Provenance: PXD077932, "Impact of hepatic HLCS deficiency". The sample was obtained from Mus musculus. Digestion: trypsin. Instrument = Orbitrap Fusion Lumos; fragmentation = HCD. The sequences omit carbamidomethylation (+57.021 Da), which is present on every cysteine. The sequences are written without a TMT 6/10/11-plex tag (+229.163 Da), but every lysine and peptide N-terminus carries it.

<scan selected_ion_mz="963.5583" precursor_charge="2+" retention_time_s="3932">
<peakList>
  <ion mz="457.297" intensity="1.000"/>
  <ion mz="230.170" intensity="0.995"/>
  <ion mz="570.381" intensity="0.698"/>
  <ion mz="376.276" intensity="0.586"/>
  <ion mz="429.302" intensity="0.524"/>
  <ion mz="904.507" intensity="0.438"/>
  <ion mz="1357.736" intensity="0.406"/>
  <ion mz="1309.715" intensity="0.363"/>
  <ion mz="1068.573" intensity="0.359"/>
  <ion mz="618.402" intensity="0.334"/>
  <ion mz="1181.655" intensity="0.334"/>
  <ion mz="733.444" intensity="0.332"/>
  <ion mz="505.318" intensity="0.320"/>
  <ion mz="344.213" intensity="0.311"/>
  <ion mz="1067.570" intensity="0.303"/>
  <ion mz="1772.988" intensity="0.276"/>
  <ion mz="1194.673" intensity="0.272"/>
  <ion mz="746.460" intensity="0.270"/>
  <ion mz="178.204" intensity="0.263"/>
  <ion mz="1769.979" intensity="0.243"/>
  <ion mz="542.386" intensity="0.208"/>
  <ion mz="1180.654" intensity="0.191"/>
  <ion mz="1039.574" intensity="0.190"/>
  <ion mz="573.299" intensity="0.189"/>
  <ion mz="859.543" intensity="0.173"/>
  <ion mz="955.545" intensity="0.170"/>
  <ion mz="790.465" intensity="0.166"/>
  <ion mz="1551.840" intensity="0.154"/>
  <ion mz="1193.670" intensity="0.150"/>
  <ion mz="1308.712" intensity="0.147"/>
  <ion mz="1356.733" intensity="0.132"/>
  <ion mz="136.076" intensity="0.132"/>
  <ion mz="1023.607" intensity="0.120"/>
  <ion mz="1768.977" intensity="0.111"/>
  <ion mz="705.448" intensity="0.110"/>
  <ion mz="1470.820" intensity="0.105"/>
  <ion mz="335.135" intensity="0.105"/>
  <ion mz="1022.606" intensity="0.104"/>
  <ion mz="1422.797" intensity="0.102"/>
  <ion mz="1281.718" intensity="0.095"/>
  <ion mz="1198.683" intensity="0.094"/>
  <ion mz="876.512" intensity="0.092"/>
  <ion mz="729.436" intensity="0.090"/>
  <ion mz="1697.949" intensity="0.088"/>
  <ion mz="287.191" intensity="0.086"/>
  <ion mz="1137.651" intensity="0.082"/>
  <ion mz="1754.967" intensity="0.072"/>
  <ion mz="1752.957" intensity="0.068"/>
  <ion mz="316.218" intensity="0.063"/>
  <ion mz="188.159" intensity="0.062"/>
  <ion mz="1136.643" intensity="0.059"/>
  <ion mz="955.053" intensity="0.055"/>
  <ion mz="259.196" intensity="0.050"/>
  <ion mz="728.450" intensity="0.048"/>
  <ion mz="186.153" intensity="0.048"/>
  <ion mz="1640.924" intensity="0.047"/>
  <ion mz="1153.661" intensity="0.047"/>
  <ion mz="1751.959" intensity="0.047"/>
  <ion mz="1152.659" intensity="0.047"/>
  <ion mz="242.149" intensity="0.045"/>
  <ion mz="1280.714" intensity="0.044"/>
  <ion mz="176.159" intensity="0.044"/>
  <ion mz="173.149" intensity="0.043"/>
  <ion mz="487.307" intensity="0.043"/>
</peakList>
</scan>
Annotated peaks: 376.276 = y_1, 505.318 = y_2, 618.402 = y_3, 746.460 = y_4, 859.543 = y_5, 1022.606 = y_6, 1136.643 = y_7, 1193.670 = y_8, 1356.733 = y_9, 287.191 = b_1, 344.213 = b_2, 457.297 = b_3, 570.381 = b_4, 733.444 = b_5, 790.465 = b_6, 904.507 = b_7, 1067.570 = b_8, 1180.654 = b_9, 1308.712 = b_10, 487.307 = y_2-H2O, 728.450 = y_4-H2O, 729.436 = y_4-NH3, 259.196 = a_1, 316.218 = a_2, 429.302 = a_3, 542.386 = a_4, 705.448 = a_5, 876.512 = a_7, 1039.574 = a_8, 1152.659 = a_9, 1280.714 = a_10, 955.053 = parent-NH3²⁺, 242.149 = int. LQ, 335.135 = int. YGN, 136.076 = immonium Y, 230.170 = cleaved tag, 1023.607 = y_6 M+1, 1068.573 = b_8 M+1, 1137.651 = y_7 M+1, 1153.661 = a_9 M+1
ID: GGLIYGNYLQLEK
Confidence: 99%
Modifications: only the fixed ones
Explained intensity: 71%
Backbone bonds with an ion: 12 of 12
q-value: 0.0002
Species: Mus musculus
Stretches of unproven order: none